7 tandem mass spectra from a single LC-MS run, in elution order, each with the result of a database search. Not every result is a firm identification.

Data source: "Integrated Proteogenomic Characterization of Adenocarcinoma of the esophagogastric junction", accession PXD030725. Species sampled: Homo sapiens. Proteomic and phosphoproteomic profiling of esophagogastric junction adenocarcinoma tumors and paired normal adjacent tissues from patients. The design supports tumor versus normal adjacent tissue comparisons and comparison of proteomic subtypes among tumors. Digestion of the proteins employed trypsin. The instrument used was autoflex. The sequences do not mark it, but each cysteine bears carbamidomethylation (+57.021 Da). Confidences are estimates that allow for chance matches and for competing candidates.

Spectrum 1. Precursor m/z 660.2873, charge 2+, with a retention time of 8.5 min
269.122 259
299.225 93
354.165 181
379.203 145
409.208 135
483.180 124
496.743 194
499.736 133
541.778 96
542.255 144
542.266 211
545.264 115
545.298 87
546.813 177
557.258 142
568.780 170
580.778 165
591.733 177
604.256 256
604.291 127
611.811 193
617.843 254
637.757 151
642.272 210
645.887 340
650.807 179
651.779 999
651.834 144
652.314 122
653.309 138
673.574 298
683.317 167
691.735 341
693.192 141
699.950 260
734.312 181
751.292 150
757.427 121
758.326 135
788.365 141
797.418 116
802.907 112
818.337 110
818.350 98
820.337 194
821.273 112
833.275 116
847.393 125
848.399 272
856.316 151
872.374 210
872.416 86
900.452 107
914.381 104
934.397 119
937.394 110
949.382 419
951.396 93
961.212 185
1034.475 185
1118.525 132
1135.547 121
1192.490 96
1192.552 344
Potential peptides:
1) QEIMCTGHESK	very likely, 90%
Mods: only the fixed ones | Chemical formula: C52H86N16O20S2 | Calculated mass: 1318.5646 Da | Bond coverage: 4 of 10 | From protein: Constitutive coactivator of peroxisome proliferator-activated receptor gamma (FAM120B, Q96EK7) | Protein's organism: Homo sapiens | Residues whose order the peaks leave open: Q1-I3, C5-T6, H8-K11
Peak labels:
mz,ion
557.258,y5
818.350,y7
949.382,y8
820.337,b7
354.165,b3-NH3
651.779,p-NH3²⁺

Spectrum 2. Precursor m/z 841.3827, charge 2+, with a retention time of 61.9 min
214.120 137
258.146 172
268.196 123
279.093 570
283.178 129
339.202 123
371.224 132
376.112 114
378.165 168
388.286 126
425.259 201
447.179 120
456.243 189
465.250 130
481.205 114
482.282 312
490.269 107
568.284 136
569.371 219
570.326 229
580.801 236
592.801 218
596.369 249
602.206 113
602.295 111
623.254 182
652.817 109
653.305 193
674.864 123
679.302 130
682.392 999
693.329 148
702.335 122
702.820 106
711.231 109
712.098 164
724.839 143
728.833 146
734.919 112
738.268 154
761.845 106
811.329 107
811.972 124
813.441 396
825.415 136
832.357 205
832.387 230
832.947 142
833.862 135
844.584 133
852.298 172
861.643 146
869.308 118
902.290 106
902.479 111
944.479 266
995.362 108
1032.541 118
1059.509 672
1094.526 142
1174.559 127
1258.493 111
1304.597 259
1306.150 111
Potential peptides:
1) YDVMNDMMSLGIHR	near certain, 99%
Mods: none | Chemical formula: C70H112N20O22S3 | Calculated mass: 1680.7422 Da | Bond coverage: 8 of 13 | From protein: 2-methoxy-6-polyprenyl-1,4-benzoquinol methylase, mitochondrial (COQ5, Q5HYK3) | Protein's organism: Homo sapiens | Residues whose order the peaks leave open: Y1-D2, M4-N5, S9-L10, I12-R14
Peak labels:
mz,ion
425.259,y3
482.282,y4
682.392,y6
813.441,y7
944.479,y8
1059.509,y9
1304.597,y11
702.335,y12²⁺
279.093,b2
378.165,b3
623.254,b5
738.268,b6
869.308,b7
465.250,y4-NH3
693.329,y12-H2O²⁺
852.298,b7-NH3
832.387,p-H2O²⁺
258.146,internal SLG

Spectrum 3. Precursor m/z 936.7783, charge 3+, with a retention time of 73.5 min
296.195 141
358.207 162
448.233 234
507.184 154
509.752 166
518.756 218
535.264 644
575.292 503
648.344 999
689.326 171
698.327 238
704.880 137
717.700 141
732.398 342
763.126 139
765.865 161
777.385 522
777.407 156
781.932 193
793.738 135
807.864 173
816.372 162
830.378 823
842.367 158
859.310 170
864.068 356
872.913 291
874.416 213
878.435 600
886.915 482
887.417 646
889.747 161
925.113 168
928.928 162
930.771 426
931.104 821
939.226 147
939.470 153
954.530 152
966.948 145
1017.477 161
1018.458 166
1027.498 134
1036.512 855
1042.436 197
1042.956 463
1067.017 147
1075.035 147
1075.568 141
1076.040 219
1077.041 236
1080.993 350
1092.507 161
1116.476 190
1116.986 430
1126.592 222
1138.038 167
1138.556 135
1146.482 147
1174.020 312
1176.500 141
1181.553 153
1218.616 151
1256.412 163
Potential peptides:
1) EGLLDVEKLECEDELTGTEISCLR	very likely, 90%
Mods: only the fixed ones | Chemical formula: C116H194N30O46S2 | Calculated mass: 2807.3205 Da | Bond coverage: 9 of 23 | From protein: Guanylate cyclase soluble subunit beta-1 (GUCY1B1, Q02153) | Protein's organism: Homo sapiens | Residues whose order the peaks leave open: E1-E10, C11-D13, T16-G17, C22-R24
Peak labels:
mz,ion
448.233,y3
535.264,y4
648.344,y5
777.385,y6
878.435,y7
1036.512,y9
518.756,y9²⁺
575.292,y10²⁺
1126.592,b10
765.865,b13²⁺
830.378,b14²⁺
886.915,b15²⁺
1080.993,b19²⁺
509.752,y9-H2O²⁺
1018.458,y17-NH3²⁺
928.928,b16-NH3²⁺
930.771,p-H2O³⁺
931.104,p-NH3³⁺
887.417,b15²⁺+i

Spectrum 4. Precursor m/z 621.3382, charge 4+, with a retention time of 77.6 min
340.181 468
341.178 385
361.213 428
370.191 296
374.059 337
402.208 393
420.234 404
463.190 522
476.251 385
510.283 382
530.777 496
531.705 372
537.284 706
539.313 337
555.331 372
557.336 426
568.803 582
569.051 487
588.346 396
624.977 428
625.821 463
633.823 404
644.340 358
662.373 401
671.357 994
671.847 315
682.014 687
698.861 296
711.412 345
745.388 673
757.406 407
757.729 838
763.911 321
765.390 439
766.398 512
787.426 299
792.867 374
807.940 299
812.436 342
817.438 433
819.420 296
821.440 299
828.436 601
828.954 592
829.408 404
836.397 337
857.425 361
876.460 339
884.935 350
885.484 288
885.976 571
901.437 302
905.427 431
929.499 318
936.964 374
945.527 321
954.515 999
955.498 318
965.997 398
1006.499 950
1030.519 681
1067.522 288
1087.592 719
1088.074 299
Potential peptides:
1) VIPLEYLEAIHHLHEEWLIK	very likely, 90%
Mods: none | Chemical formula: C119H180N28O30 | Calculated mass: 2481.3420 Da | Bond coverage: 6 of 19 | From protein: Thymidine kinase 2, mitochondrial (TK2, O00142) | Protein's organism: Homo sapiens | Residues whose order the peaks leave open: V1-I2, P3-L4, Y6-I10, H11-L13, E15-K20
Peak labels:
mz,ion
817.438,y6
954.515,y7
671.357,y10²⁺
965.997,y15²⁺
644.340,y15³⁺
1030.519,y16²⁺
757.406,y18³⁺
510.283,b13³⁺
819.420,y13-NH3²⁺

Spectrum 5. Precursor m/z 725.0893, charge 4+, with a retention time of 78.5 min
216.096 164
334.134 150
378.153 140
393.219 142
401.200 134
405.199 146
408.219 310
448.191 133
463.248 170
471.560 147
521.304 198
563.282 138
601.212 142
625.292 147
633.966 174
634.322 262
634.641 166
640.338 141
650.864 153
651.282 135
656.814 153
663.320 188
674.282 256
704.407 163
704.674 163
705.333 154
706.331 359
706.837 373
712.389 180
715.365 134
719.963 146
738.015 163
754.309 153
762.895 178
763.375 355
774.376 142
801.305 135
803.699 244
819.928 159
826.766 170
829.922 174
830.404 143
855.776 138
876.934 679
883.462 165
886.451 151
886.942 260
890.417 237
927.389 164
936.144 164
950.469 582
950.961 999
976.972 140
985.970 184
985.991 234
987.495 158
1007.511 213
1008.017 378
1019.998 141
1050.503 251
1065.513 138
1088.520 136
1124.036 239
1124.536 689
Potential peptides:
1) LDVYCFEAFDLLTSHHMLTAQEEK	very likely, 90%
Mods: only the fixed ones | Chemical formula: C129H193N31O41S2 | Calculated mass: 2896.3412 Da | Bond coverage: 9 of 23 | From protein: Cell division cycle protein 16 homolog (CDC16, Q13042) | Protein's organism: Homo sapiens | Residues whose order the peaks leave open: L1-D2, V3-C5, D10-L12, T13-L18, T19-Q21, E22-K24
Peak labels:
mz,ion
405.199,y3
705.333,y6
706.331,y12²⁺
876.934,y15²⁺
950.469,y16²⁺
985.991,y17²⁺
1050.503,y18²⁺
1124.036,y19²⁺
890.417,y22³⁺
651.282,b5
927.389,b7
401.200,y7-NH3²⁺
976.972,y17-H2O²⁺
706.837,y12²⁺+i

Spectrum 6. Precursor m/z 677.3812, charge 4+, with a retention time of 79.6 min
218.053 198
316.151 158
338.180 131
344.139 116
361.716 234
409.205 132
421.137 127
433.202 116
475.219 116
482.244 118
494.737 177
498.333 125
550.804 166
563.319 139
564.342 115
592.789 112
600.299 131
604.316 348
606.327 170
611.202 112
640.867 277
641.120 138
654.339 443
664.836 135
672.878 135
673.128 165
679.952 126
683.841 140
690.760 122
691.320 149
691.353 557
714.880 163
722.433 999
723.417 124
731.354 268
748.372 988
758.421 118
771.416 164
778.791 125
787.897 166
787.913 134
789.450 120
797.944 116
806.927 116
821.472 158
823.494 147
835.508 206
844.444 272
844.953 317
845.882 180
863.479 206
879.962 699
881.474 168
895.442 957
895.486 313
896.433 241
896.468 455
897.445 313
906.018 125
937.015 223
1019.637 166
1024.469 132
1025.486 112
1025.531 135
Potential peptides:
1) FPETYHHVLHSLLLAIIPHVTIR	very likely, 90%
Mods: none | Chemical formula: C129H200N34O30 | Calculated mass: 2705.5170 Da | Bond coverage: 9 of 22 | From protein: Dedicator of cytokinesis protein 11 (DOCK11, Q5JSL3) | Protein's organism: Homo sapiens | Residues whose order the peaks leave open: F1-P2, E3-T4, Y5-S11, P18-R23
Peak labels:
mz,ion
722.433,y6
361.716,y6²⁺
835.508,y7
1019.637,y9
679.952,y12²⁺
821.472,y21³⁺
475.219,b4
731.354,b12²⁺
787.913,b13²⁺
844.444,b14²⁺
879.962,b15²⁺
672.878,p-H2O⁴⁺
673.128,p-NH3⁴⁺
338.180,internal LHS
844.953,b14²⁺+i
Probably mixed in: QIPLQSLDLEFGSGFQPR [z=3] - y5 604.316, y6 691.353, y7 748.372, y8 895.442, b8 895.486

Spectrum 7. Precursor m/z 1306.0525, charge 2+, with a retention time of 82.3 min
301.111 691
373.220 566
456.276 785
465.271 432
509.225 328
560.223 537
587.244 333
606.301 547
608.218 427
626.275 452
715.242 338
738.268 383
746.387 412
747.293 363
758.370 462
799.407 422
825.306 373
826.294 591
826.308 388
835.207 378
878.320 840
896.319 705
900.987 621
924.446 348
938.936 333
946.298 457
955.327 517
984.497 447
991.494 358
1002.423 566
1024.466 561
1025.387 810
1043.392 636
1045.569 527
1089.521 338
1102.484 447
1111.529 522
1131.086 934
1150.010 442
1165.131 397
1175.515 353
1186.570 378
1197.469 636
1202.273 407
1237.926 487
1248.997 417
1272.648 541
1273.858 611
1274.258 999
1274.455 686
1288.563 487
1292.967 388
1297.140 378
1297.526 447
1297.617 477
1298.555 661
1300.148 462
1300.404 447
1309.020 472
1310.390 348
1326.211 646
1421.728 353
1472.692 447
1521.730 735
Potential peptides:
1) MMQEAM(+15.99)SAFPGIDEAMSYAEVMR	long shot, 35%
2) M(+15.99)MQEAMSAFPGIDEAMSYAEVMR	long shot, 10%
3) MM(+15.99)QEAMSAFPGIDEAMSYAEVMR	long shot, 10%
Peak labels for the first candidate:
mz,ion
738.268,b6
825.306,b7
896.319,b8
1043.392,b9
1197.469,b11
1002.423,y18-NH3²⁺
1102.484,y20-NH3²⁺
878.320,b8-H2O
1025.387,b9-H2O
1297.526,p-NH3²⁺
826.308,b7+i